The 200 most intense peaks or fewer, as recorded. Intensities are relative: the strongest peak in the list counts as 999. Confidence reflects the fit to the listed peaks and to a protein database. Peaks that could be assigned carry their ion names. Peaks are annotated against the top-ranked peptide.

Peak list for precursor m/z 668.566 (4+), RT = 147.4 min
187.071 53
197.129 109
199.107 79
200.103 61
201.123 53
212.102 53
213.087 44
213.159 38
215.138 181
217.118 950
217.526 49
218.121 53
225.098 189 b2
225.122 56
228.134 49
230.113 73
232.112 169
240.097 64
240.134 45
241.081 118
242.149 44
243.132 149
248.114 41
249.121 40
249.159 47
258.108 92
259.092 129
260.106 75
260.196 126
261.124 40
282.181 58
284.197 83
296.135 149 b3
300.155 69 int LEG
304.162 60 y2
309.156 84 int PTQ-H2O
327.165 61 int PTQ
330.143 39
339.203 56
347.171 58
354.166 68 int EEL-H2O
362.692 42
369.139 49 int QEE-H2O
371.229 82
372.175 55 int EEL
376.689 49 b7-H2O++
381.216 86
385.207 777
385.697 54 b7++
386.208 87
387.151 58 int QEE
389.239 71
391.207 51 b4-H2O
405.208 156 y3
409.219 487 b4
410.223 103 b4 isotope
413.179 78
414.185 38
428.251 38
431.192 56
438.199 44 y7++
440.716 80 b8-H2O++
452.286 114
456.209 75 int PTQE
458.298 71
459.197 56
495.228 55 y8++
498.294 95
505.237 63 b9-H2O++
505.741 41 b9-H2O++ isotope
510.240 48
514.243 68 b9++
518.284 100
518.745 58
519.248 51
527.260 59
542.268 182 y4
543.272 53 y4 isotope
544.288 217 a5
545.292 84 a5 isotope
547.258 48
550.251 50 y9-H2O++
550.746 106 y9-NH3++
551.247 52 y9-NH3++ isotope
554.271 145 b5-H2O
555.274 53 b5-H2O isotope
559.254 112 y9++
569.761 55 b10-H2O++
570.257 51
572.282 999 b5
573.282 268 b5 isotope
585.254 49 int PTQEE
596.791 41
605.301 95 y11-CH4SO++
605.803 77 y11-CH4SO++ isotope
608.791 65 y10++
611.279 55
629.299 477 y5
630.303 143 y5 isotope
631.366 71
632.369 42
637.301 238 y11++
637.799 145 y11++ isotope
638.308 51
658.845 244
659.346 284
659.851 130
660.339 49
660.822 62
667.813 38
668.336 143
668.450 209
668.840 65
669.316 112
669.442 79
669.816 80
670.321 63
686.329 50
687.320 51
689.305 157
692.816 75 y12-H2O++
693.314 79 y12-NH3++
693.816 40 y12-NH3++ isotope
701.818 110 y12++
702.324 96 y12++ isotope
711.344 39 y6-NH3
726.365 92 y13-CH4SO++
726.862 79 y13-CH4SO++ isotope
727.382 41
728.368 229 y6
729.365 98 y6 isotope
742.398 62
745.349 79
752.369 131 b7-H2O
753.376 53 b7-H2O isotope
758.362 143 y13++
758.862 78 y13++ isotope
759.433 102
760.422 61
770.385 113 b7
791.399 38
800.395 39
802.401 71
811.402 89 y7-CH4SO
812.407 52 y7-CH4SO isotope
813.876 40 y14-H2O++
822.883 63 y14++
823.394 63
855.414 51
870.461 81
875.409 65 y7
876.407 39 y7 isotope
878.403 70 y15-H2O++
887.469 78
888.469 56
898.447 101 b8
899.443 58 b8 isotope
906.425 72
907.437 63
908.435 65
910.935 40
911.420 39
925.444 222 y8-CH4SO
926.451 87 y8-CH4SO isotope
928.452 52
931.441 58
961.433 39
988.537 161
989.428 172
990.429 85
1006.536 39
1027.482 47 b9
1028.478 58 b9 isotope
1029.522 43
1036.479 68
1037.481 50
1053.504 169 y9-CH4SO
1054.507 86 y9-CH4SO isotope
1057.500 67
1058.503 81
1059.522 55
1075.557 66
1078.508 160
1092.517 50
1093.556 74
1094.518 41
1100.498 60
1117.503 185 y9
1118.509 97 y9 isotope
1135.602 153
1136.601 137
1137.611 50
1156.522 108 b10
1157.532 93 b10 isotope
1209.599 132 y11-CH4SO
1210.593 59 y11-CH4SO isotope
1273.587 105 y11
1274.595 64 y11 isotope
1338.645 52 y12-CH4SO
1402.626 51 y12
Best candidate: HSAIYPTQEELEGVQNM(ox)VSHTER - very strong, 99%
Chemical formula: C112H175N33O41S
Monoisotopic mass: 2670.2344 Da
Intensity explained: 48%
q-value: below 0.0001

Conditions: Sample origin: Danio rerio. Protein digestion was performed with trypsin. Tandem mass spectra were obtained on Q Exactive.